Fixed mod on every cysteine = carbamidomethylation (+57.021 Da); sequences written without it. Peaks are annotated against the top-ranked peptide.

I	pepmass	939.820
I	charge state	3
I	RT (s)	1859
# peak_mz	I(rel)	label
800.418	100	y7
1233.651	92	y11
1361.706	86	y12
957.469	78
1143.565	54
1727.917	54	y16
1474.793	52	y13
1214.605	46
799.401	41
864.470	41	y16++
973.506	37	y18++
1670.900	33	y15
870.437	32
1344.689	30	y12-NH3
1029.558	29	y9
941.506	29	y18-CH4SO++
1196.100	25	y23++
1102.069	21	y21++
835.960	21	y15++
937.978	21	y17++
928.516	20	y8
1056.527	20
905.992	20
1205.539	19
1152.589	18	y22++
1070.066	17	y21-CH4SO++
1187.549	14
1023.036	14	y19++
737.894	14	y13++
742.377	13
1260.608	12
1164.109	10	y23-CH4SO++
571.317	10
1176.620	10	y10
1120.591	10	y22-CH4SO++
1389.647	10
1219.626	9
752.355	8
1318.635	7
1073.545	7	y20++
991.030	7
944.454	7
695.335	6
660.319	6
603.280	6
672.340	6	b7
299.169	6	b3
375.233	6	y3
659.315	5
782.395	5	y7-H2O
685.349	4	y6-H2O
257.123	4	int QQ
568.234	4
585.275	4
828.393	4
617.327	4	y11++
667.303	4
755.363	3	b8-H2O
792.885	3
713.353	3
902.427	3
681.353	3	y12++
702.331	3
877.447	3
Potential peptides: {"AVQQSTGTVAM(ox)GPVIQGFTKPVNDLSR": "99%"}
Modified residues: oxidation on M11
Elemental formula: C121H201N35O40S
Share of listed intensity explained: 64%
Bond coverage: 18 of 26
Order not fixed by the main ion series: A1-Q3, P13-V14, P21-D24, L25-R27

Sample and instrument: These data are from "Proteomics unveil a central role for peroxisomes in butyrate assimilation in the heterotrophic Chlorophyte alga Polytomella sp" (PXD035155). The sample is from Polytomella sp. SAG 198.80. Recorded for this sample: strain: SAG 198.80; material: cells; medium: HAP medium with acetate (1 gC/L); time: exponential growth phase. Protein digestion was performed with trypsin. Analysis was carried out on Q Exactive HF.